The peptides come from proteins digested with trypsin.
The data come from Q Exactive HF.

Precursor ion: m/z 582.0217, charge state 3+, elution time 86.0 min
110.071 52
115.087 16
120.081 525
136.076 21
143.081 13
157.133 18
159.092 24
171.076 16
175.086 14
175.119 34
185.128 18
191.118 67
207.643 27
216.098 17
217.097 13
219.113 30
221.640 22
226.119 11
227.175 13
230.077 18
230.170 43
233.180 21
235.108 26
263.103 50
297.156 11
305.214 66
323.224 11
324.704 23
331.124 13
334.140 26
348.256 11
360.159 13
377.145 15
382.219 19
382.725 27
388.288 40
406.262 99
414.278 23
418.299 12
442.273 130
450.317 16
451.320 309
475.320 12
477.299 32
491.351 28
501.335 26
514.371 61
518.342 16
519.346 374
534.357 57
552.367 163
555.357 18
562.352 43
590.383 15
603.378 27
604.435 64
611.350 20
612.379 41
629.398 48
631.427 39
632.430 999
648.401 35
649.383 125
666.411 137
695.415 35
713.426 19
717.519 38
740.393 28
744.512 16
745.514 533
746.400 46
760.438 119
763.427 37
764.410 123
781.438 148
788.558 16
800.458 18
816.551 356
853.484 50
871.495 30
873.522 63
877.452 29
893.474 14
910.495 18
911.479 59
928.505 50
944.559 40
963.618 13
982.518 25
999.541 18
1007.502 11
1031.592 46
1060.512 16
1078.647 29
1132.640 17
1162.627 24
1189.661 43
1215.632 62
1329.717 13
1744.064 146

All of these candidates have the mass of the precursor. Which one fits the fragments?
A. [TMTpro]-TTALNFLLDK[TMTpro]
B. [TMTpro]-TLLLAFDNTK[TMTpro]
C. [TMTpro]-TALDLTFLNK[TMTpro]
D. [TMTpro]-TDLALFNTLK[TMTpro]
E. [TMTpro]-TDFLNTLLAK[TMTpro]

Answer: B

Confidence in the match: confident
Assignments: 451.320 y1; 552.367 y2; 666.411 y3; 781.438 y4; 928.505 y5; 999.541 y6; 406.262 b1; 519.346 b2; 632.430 b3; 745.514 b4; 816.551 b5; 963.618 b6; 1078.647 b7; 534.357 y2-H2O; 648.401 y3-H2O; 649.383 y3-NH3; 324.704 y3-H2O^2; 763.427 y4-H2O; 764.410 y4-NH3; 382.219 y4-H2O^2; 910.495 y5-H2O; 911.479 y5-NH3; 982.518 y6-NH3; 501.335 b2-H2O; 491.351 a2; 604.435 a3; 717.519 a4; 788.558 a5; 157.133 LA-CO internal; 185.128 LA internal; 191.118 AF-CO internal; 216.098 NT internal; 219.113 AF internal; 227.175 LL internal; 230.077 DN internal; 235.108 FD-CO internal; 263.103 FD internal; 331.124 DNT internal; 334.140 AFD internal; 377.145 FDN internal; 120.081 immonium F; 305.214 tag ion
Likely co-fragmented peptide: [TMTpro]-HIGTSALMDLLLR [z=3] - 175.119 y1; 514.371 y4; 555.357 b2; 612.379 b3; 629.398 y5; 713.426 b4; 760.438 y6; 800.458 b5; 871.495 b6; 873.522 y7; 944.559 y8; 1031.592 y9; 1132.640 y10; 1189.661 y11